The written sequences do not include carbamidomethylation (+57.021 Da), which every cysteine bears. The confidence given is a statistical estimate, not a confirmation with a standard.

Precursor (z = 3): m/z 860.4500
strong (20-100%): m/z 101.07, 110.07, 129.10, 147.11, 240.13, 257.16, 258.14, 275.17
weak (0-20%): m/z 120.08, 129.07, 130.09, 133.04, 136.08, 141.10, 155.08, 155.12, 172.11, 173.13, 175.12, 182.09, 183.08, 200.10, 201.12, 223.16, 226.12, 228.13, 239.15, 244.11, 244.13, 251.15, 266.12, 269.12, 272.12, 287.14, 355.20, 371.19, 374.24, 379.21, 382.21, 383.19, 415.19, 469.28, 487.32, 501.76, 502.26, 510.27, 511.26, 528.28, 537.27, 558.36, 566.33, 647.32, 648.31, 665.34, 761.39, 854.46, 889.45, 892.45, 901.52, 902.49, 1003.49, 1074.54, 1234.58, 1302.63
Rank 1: QASIQHIQN[+0.9840]AIDTEKSQQALVQK
Est. probability: 40%
Alternatives: QASIQHIQNAIDTEKSQQ[+0.9840]ALVQK (confidence 20%); QASIQHIQNAIDTEKSQ[+0.9840]QALVQK (confidence 20%); QASIQHIQ[+0.9840]NAIDTEKSQQALVQK (confidence 15%)
The fragments leave the site open.
Organism: Homo sapiens
Observed mass: 2578.328 Da
Fragment matches for the leading candidate:
mz,ion
101.07,a1
110.07,immonium H
129.10,y1-H2O
130.09,y1-NH3
147.11,y1
172.11,a2
173.13,int SI-CO
182.09,b2-H2O
183.08,b2-NH3
200.10,b2
201.12,int SI
223.16,int HI-CO
228.13,int VQ
251.15,int HI
257.16,y2-H2O
258.14,y2-NH3
266.12,int QH
269.12,b3-H2O
275.17,y2
287.14,b3
374.24,y3
379.21,int IQH
382.21,b4-H2O
383.19,b4-NH3
415.19,int SQQA
487.32,y4
502.26,b9-H2O²⁺
510.27,b5-H2O
511.26,b9²⁺
528.28,b5
558.36,y5
647.32,b6-H2O
648.31,b6-NH3
665.34,b6
761.39,b7-NH3
854.46,parent-H2O³⁺
889.45,b8-NH3
892.45,y16-H2O²⁺
901.52,y8
1003.49,b9-H2O
1074.54,b10-H2O
1302.63,b12-H2O

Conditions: Species of origin: Homo sapiens. Primary human peripheral blood mononuclear cells were activated inflammatorily, and some were further treated with dexamethasone to study proteome changes caused by inflammation and counter-regulation by the drug. This dataset holds the cytoplasmic protein fractions of stimulated cells from three donors, each measured in several parts with duplicate injections. Sample conditions: material: peripheral blood mononuclear cells; treatment: inflammatory stimulation; extract: cytoplasmic protein fraction; method: Q Exactive, shotgun LC-MS/MS. The protease here was trypsin. The technique used to fragment the peptides was HCD.